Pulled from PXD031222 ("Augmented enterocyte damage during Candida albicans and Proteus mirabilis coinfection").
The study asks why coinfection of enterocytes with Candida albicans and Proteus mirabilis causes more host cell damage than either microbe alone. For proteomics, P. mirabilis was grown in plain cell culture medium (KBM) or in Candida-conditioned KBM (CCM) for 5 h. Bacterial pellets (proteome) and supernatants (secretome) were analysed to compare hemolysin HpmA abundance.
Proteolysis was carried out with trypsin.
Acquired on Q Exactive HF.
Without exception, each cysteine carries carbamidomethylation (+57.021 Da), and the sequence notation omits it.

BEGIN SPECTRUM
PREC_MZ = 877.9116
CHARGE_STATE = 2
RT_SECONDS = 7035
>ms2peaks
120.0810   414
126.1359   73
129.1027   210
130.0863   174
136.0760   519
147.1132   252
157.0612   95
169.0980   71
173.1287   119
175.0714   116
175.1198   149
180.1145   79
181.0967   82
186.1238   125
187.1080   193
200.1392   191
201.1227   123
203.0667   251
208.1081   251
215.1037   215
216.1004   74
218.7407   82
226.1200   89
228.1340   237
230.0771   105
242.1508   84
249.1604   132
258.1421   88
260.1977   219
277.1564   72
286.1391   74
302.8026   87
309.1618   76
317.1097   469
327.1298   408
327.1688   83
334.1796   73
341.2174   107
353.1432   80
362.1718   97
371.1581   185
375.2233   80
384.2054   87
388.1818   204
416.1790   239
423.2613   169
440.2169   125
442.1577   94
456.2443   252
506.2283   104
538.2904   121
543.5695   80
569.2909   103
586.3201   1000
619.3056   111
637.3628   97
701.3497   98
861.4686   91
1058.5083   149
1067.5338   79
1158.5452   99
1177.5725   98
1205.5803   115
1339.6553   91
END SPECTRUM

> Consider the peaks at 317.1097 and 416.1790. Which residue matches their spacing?
They sit 99.0693 apart, and that matches valine (V) (residue mass 99.0684).

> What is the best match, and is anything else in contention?
SDNVYLQSFDPNDLK (almost certain, 99%)

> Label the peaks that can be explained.
y1 147.1132
y2 260.1977
y3 375.2233
y5 586.3201
y6 701.3497
y11 1339.6553
b2 203.0667
b3 317.1097
b4 416.1790
y1-H2O 129.1027
y1-NH3 130.0863
y5-NH3 569.2909
a2 175.0714
a4 388.1818
int. DPN 327.1298
int. PNDL 440.2169
int. DPND 442.1577
immonium F 120.0810
immonium Y 136.0760

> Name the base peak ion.
m/z 586.3201, ion y5, the last 5 residues (PNDLK), charge 1+.

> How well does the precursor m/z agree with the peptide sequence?
Calculated m/z: 877.9152; error: -4.1 ppm.

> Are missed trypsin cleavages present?
None.